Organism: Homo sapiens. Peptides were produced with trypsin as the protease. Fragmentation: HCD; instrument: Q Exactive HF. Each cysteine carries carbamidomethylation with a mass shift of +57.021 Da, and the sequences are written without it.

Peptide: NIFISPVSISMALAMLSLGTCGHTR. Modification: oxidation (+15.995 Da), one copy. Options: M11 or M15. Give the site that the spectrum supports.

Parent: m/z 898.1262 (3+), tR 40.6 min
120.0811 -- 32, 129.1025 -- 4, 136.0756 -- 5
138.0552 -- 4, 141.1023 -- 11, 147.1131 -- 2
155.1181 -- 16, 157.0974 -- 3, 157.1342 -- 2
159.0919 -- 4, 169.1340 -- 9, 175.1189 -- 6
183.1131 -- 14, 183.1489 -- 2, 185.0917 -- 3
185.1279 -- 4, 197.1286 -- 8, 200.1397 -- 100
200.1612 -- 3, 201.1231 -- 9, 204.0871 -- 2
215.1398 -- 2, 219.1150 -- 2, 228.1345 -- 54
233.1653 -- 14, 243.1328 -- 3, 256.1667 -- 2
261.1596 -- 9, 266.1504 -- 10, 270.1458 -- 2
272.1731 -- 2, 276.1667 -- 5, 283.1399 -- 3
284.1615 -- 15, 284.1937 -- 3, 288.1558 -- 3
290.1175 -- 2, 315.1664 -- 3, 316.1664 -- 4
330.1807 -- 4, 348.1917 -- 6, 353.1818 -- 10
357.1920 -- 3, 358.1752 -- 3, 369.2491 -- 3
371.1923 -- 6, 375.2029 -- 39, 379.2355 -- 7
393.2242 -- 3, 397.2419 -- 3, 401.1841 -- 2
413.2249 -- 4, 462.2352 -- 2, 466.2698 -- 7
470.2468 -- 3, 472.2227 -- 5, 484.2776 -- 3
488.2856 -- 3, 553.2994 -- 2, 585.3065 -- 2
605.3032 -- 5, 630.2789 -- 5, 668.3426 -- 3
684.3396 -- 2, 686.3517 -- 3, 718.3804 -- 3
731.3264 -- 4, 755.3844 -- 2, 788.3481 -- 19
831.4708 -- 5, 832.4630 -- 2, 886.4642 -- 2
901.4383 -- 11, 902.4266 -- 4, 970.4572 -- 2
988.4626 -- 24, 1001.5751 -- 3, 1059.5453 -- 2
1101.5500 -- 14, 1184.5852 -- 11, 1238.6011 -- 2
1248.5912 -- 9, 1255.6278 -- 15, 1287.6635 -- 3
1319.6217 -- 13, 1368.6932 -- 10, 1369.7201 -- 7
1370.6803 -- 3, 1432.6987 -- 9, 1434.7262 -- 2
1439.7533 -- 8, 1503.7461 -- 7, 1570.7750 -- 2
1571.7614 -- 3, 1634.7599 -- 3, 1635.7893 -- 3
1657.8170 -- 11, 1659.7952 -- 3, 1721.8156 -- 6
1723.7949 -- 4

The modification sits at M15, so the peptide is NIFISPVSISMALAM[Oxidation]LSLGTCGHTR. With the modification on M15 there is a fit to y11 at 1248.5912, y12 at 1319.6217 and y13 at 1432.6987; with it on M11 there is not.

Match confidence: 99%
Fragment ions: 120.0811: F immonium, 157.0974: SP-CO internal, 157.1342: AL-CO internal, 169.1340: PV-CO internal, 175.1189: y1, 183.1131: IS-H2O internal, 185.0917: SP internal, 185.1279: AL internal, 197.1286: PV internal, 200.1397: a2, 201.1231: IS internal, 228.1345: b2, 233.1653: IF-CO internal, 256.1667: ALA internal, 261.1596: IF internal, 266.1504: SPV-H2O internal, 270.1458: SIS-H2O internal, 276.1667: y2, 284.1615: SPV internal, 288.1558: SIS internal, 290.1175: SMA internal, 330.1807: FIS-H2O internal, 348.1917: FIS internal, 357.1920: b3-H2O, 358.1752: b3-NH3, 371.1923: SPVS internal, 375.2029: b3, 397.2419: ISPV internal, 413.2249: y3, 470.2468: y4, 484.2776: PVSIS internal, 488.2856: b4, 630.2789: y5, 731.3264: y6, 788.3481: y7, 901.4383: y8, 970.4572: y9-H2O, 988.4626: y9, 1101.5500: y10, 1184.5852: y11-CH4SO, 1248.5912: y11, 1255.6278: y12-CH4SO, 1319.6217: y12, 1432.6987: y13, 1439.7533: y14-CH4SO, 1503.7461: y14, 1570.7750: y15-CH4SO, 1657.8170: y16-CH4SO, 1721.8156: y16